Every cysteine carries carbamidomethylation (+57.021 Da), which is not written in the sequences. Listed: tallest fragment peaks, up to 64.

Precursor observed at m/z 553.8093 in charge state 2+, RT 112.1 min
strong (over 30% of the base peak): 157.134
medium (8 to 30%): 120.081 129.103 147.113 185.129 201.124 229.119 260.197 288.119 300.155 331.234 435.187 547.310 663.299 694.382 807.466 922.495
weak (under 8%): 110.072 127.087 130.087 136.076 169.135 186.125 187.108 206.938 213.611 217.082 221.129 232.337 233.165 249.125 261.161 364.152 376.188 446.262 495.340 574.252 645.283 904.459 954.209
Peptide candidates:
- AIDLFTDAIK: 0.99
Modifications: none | Monoisotopic mass: 1105.6019 Da | Backbone bonds with an ion: 8 of 9 | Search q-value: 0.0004 | Observed mass: 1105.604 Da | Residues whose order the peaks leave open: A1-I2
Peak annotations: 157.134 a2 | 300.155 b3 | 922.495 y8 | 185.129 b2 | 120.081 Imm-F | 694.382 y6 | 129.103 y1-H2O | 229.119 int(ID) | 147.113 y1 | 288.119 int(TDA) | 201.124 int(ID-CO) | 547.310 y5 | 331.234 y3 | 807.466 y7 | 435.187 int(FTDA) | 260.197 y2 | 130.087 y1-NH3 | 446.262 y4 | 376.188 int(DLF) | 364.152 int(FTD) | 249.125 int(FT) | 261.161 int(LF) | 221.129 int(FT-CO) | 233.165 int(LF-CO) | 217.082 int(TD)

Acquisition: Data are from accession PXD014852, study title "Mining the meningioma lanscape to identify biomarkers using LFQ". The sample was taken from Homo sapiens. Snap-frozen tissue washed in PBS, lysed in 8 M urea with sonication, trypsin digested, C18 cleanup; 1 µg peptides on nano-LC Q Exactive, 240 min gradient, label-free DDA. Sample conditions: material: brain tumor tissue; clinical group: meningioma. Enzyme used for proteolysis: trypsin. Spectra from Q Exactive, fragmentation method HCD.